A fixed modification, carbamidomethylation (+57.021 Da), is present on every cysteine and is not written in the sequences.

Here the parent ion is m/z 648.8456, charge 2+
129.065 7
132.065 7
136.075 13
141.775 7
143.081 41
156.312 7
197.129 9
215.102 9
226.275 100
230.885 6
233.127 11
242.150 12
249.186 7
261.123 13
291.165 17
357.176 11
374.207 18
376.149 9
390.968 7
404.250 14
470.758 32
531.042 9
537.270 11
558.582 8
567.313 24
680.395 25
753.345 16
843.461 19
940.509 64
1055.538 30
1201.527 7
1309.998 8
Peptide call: AAVDPYLYLSGK
Estimated confidence: firm, 99%
Close rivals: nothing close
Mods: none | Elemental formula: C61H93N13O18 | Precursor mass error: +0.4 ppm | Intensity explained: 64% | Backbone bonds with an ion: 8 of 11 | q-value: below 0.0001 | Measured neutral mass: 1295.677 Da | Order taken from the database: S10-K12
Fragment annotation: 136.075 [imm Y], 143.081 [b2], 215.102 [int. VD], 233.127 [int. PY-CO], 242.150 [b3], 261.123 [int. PY], 291.165 [y3], 357.176 [b4], 374.207 [int. PYL], 376.149 [int. DPY], 404.250 [y4], 470.758 [y8²⁺], 537.270 [int. PYLY], 567.313 [y5], 680.395 [y6], 843.461 [y7], 940.509 [y8], 1055.538 [y9]

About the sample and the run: Species in the dataset: Synechocystis sp. PCC 6803 and Chlamydomonas reinhardtii. Sample conditions: extract: co-immunoprecipitation eluate, in-gel trypsin digest. Cleaved with trypsin. Fragmentation = HCD.